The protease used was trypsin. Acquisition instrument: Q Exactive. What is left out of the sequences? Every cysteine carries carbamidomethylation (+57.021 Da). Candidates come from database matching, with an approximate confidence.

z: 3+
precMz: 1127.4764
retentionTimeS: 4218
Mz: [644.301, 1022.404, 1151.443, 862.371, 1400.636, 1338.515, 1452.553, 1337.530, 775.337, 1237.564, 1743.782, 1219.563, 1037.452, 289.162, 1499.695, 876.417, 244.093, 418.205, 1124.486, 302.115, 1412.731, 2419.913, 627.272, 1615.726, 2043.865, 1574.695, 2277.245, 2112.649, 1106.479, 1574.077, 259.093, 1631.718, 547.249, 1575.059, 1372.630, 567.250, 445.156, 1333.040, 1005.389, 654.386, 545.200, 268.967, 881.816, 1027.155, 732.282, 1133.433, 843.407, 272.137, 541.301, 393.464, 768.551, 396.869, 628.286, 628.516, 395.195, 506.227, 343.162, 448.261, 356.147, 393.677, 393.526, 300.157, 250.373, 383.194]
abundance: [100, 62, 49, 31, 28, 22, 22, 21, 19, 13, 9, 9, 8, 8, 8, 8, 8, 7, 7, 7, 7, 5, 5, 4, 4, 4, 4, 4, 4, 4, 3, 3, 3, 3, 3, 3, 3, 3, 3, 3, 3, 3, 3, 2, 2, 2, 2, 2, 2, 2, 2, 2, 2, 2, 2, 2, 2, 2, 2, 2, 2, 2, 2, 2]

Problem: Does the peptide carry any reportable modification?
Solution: Nope.

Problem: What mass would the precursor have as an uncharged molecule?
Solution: 3379.407 Da = 3 × (m/z − 1.00728).

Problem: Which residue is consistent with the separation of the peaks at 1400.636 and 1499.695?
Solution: With a residue mass of 99.068, valine (V) matches the gap of 99.059.

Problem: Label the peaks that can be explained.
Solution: 289.16: y2 +NR, 418.21: y3 +E, 547.25: y4 +E, 644.30: y5 +P, 775.34: y6 +M, 862.37: y7 +S, 1022.40: y8 +C, 1151.44: y9 +E, 1337.53: y10 +W, 1452.55: y11 +D, 445.16: b4, 1037.45: b9, 1124.49: b10 +S, 1237.56: b11 +L, 1400.64: b12 +Y, 1499.70: b13 +V, 272.14: y2-NH3, 627.27: y5-NH3, 1005.39: y8-NH3, 1133.43: y9-H2O, 1106.48: b10-H2O, 1219.56: b11-H2O, 1372.63: a12, 244.09: DQ internal, 259.09: EE internal, 302.12: WD internal, 343.16: LDN internal, 356.15: PEE internal, 506.23: YVDQ internal, 545.20: DQWD internal

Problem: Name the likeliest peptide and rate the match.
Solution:
1. ADEELDNIHSLYVDQWDWECSMPEENR 0.99

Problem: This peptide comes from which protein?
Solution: Aspartate--ammonia ligase (asnA, A0AAE6IU00, Treponema phagedenis), residues 112 to 138.

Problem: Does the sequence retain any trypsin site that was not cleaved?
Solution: None present.

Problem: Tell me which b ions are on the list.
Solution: b4, b9, b10, b11, b12 and b13.